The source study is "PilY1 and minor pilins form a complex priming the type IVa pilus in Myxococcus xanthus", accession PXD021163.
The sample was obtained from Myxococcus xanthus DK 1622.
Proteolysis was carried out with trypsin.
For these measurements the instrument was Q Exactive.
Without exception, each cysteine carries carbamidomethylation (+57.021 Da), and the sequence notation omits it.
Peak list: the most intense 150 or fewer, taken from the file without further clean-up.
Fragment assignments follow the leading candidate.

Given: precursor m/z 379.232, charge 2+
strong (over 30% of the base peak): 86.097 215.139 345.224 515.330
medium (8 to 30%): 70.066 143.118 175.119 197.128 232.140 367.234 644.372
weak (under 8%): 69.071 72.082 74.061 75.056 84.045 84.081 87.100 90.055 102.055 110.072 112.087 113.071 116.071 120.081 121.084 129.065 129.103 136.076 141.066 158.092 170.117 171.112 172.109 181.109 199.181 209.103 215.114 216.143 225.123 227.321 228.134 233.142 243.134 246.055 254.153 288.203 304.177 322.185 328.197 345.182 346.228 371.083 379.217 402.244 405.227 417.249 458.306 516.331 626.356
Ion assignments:
* 84.045 = immonium E-H2O
* 86.097 = immonium L/I
* 87.100 = immonium L/I isotope
* 102.055 = a1
* 112.087 = immonium R-NH3
* 143.118 = internal LG-CO
* 158.092 = y1-NH3
* 171.112 = internal LG
* 175.119 = y1
* 215.114 = y2-NH3
* 215.139 = a2
* 216.143 = a2 isotope
* 225.123 = b2-H2O
* 232.140 = y2
* 233.142 = y2 isotope
* 243.134 = b2
* 328.197 = y3-NH3
* 345.224 = y3
* 346.228 = y3 isotope
* 458.306 = y4
* 515.330 = y5
* 516.331 = y5 isotope
Proposed peptide: ELGIIGR [fairly confident]
Modifications: none
Molecular formula: C33H60N10O10
Monoisotopic mass: 756.4494 Da
Explained intensity: 75%
Observed mass: 756.449 Da
Order not fixed by the main ion series: E1-L2